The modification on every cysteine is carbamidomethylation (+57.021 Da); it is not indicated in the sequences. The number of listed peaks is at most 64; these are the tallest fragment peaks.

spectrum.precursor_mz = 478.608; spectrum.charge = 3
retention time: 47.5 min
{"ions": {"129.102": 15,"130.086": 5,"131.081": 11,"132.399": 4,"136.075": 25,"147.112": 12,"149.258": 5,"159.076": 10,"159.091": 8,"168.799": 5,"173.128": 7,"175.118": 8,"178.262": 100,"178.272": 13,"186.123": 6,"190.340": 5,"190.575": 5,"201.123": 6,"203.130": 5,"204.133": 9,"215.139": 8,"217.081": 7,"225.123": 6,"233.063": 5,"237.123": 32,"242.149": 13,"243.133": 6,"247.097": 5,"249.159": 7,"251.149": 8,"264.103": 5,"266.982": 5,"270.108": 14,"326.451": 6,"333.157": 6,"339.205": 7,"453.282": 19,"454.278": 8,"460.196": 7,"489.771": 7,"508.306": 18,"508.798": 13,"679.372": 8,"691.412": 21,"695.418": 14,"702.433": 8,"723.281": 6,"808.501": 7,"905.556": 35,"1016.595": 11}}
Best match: ASEIQPLQLHIGK - 99%
PTMs: none | Matched intensity: 35% | Bonds covered: 7 of 12 | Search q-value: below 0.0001 | Protein match: Major facilitator superfamily domain-containing protein 6 (MFSD6, A0A096NMQ6) | Position in protein: 719-731 | Measured neutral mass: 1432.802 Da
Peak labels:
- y1-H2O, 129.102
- y1-NH3, 130.086
- a2, 131.081
- y1, 147.112
- b2, 159.076
- y2-H2O, 186.123
- y2, 204.133
- b3-H2O, 270.108
- int(IQP), 339.205
- y8^2, 453.282
- y4, 454.278
- y9-NH3^2, 508.798
- y6, 695.418
- int(PLQLHI), 702.433
- y7, 808.501
- y8, 905.556
- y9-NH3, 1016.595

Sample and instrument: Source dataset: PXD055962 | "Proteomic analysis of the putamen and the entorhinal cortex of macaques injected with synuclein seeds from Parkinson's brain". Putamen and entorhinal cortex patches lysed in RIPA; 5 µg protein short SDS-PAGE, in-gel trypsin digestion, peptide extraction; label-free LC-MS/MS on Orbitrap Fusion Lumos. Digestion of the proteins employed trypsin. Spectra from Orbitrap Fusion Lumos, fragmentation method HCD.